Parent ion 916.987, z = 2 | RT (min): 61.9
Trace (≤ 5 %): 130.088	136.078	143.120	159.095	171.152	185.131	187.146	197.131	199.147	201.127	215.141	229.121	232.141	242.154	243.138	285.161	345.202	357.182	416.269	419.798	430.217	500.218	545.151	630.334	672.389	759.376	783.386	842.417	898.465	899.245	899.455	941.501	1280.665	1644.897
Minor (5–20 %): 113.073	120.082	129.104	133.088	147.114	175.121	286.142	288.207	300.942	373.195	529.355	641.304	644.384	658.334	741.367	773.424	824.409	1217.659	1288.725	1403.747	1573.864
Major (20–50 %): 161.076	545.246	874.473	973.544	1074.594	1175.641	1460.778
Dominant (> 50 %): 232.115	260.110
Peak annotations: y(1) at 175.121 | y(2) at 288.207 | y(3) at 416.269 | y(4) at 529.355 | y(5) at 644.384 | y(6) at 773.424 | y(7) at 874.473 | y(8) at 973.544 | y(9) at 1074.594 | y(10) at 1175.641 | y(11) at 1288.725 | y(12) at 1403.747 | y(13) at 1460.778 | y(14) at 1573.864 | y(15) at 1644.897 | b(2) at 260.110 | b(3) at 373.195 | b(4) at 430.217 | b(5) at 545.246 | b(6) at 658.334 | b(7) at 759.376 | b(7)-H2O at 741.367 | b(8)-H2O at 842.417 | a(1) at 161.076 | a(2) at 232.115 | a(3) at 345.202 | a(6) at 630.334 | int AL at 185.131 | int LT-CO at 187.146 | int LT-H2O at 197.131 | int TV at 201.127 | int LT at 215.141 | int DL at 229.121 | int LQ at 242.154 | int LGD at 286.142 | int DLQ at 357.182
Proposed peptides:
1. [Carbamidomethyl]-MALGDLTTVTEDLQIR (85%)
Mods: carbamidomethylation on the N-terminus; Chemical formula: C77H133N21O28S; Theoretical neutral mass: 1831.9350 Da; Matched intensity: 83%; Backbone bonds with an ion: 15 of 15; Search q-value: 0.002; Protein: Trigger factor (tig, A0A1D2L5E3)

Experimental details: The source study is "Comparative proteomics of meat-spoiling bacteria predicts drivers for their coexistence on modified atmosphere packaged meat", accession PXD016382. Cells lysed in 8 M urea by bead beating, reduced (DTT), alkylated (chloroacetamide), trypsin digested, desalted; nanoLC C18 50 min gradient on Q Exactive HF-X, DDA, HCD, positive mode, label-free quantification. Sample details: material: bacterial cells; medium: meat simulation medium; time: exponential growth phase. Proteolytic enzyme: trypsin. Instrument: Q Exactive HF-X (fragmentation by HCD).